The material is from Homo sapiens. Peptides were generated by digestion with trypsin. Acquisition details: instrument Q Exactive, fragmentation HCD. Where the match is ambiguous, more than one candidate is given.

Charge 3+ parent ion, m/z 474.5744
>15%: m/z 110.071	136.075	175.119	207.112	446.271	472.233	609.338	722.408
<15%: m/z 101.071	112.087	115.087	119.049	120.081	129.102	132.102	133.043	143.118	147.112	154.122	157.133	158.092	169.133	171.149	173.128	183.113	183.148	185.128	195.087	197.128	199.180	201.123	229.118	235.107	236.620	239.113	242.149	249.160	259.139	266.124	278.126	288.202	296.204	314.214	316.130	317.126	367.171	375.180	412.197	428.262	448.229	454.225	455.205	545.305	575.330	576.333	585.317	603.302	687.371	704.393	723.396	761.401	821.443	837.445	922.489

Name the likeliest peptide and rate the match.
1) YAAGHTVHLPPCR (0.99)

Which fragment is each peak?
Y immonium (136.075), y4 (472.233), H immonium (110.071), a2 (207.112), y1 (175.119), int(TV) (201.123), y3 (375.180), y5 (585.317), y4-17 (455.205), b2 (235.107), int(TV-18) (183.113), y8 (922.489), y7 (821.443), y4^2 (236.620), int(TV-28) (173.128), int(AGH) (266.124), y1-17 (158.092), R-17 immonium (112.087), int(GH) (195.087), int(HT) (239.113), y2 (278.126), int(AGHT) (367.171), y4-18 (454.225)

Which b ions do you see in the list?
b2.

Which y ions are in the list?
y1, y2, y3, y4, y5, y7 and y8.

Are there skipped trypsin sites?
It has none.

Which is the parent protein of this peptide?
Fibulin-2 (FBLN2, P98095), residues 146 to 158.